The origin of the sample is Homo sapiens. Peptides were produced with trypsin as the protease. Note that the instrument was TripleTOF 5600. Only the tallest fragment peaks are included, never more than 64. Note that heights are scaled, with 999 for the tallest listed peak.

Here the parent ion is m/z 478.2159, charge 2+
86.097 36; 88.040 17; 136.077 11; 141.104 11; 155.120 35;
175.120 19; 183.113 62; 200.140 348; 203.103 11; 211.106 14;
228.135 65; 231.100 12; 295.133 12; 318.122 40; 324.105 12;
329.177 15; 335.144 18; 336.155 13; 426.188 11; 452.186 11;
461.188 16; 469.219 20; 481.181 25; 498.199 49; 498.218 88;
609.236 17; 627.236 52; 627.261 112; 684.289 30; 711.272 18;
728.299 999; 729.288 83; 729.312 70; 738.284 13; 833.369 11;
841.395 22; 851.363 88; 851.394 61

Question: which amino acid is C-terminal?
Arginine (R)

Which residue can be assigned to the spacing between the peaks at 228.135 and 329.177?
The spacing of 101.042 matches threonine (T), whose residue mass is 101.048.

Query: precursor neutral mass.
Neutral mass: 954.417 Da; formula: (m/z − 1.00728) × 2.

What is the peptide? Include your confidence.
1) NITEYC[Carbamidomethyl]R: very high

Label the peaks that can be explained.
86.097,imm. L/I
136.077,imm. Y
175.120,y1
200.140,a2
203.103,internal TE-CO
211.106,b2-NH3
228.135,b2
231.100,internal TE
318.122,y2-NH3
324.105,internal YC[Carbamidomethyl]
329.177,b3
335.144,y2
469.219,precursor-H2O++
481.181,y3-NH3
498.218,y3
609.236,y4-H2O
627.261,y4
711.272,y5-NH3
728.299,y5
841.395,y6